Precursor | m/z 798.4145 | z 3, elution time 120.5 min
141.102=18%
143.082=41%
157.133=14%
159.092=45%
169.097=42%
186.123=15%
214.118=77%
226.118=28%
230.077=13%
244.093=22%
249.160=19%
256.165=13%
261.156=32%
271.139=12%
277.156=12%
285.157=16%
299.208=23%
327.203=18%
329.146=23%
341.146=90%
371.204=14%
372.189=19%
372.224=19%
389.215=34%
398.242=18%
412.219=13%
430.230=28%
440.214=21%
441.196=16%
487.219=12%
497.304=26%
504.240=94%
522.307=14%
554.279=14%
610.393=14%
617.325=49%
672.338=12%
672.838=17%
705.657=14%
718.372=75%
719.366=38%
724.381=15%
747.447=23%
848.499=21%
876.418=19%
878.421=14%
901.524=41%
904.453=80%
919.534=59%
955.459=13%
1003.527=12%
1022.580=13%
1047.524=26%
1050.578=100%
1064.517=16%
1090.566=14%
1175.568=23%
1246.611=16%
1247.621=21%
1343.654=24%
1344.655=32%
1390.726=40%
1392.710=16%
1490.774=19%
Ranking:
#1 AAAIAVIHTAMPAGDVWTIDQNK (near certain)
PTMs: none
Chemical formula: C106H169N29O32S
Theoretical neutral mass: 2392.2209 Da
Mass error: +0.3 ppm
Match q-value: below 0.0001
Species: Bdellovibrio bacteriovorus
Peak labels:
141.102  internal PA-CO
143.082  b2
159.092  immonium W
169.097  internal PA
186.123  a3
214.118  b3
226.118  internal PAG
244.093  internal DQ
256.165  internal AAI
261.156  y2
299.208  a4
327.203  b4
341.146  internal PAGD
371.204  y3-H2O
372.189  y3-NH3
389.215  y3
398.242  b5
440.214  internal PAGDV
487.219  y4-NH3
497.304  b6
504.240  y4
610.393  b7
617.325  y5
672.338  y12(2+)
672.838  y12(2+)+i
718.372  y6
747.447  b8
848.499  b9
901.524  b10-H2O
904.453  y7
919.534  b10
1003.527  y8
1022.580  a11
1050.578  b11
1090.566  y20(2+)
1175.568  y10
1246.611  y11
1247.621  y11+i
1343.654  y12
1344.655  y12+i
1390.726  b15

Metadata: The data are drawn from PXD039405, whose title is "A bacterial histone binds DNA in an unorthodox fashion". Experimental condition: organism: Bdellovibrio bacteriovorus; material: cells; extract: whole cell extract; method: Q Exactive, HCD, 120 min gradient. Proteins were digested with trypsin. Fragmentation = HCD.